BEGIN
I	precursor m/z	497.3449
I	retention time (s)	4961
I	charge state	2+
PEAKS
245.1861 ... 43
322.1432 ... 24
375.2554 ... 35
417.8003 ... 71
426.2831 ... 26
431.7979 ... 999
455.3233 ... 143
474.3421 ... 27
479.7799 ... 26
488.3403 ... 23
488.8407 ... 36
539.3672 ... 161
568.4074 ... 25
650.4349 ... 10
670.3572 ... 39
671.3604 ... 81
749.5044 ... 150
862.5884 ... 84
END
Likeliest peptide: GRLVLPLLL
ID confidence: 0.99
Modified residues: none
Chemical formula: C48H88N12O10
Theoretical neutral mass: 992.6746 Da
Protein match: Testican-2 (SPOCK2, Q92563)
Location: 7-15
Taxon: Homo sapiens
Measured neutral mass: 992.675 Da
Residues the ladder does not order: G1-V4, P6-L7
Peak labels: b8^2 = 431.7979; b5 = 539.3672; b7 = 749.5044; y4 = 455.3233; b8 = 862.5884; y2 = 245.1861; b7^2 = 375.2554; b4 = 426.2831; y5 = 568.4074; prec-H2O^2 = 488.3403

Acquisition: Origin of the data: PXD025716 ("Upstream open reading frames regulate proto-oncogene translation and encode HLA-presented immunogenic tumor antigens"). This one is from Homo sapiens. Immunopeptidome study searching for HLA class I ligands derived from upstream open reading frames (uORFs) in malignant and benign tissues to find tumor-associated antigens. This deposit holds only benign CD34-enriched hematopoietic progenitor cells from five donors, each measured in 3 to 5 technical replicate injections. Conditions of this sample: material: CD34-enriched hematopoietic progenitor cells from mobilized blood; clinical group: benign (no hematological malignancy); extract: HLA class I peptides (W6/32 immunoaffinity); method: nano-LC-MS/MS, Orbitrap Fusion Lumos, CID, positive. Take into account that no protease digestion was applied to these peptides. Fragmentation was done with CID.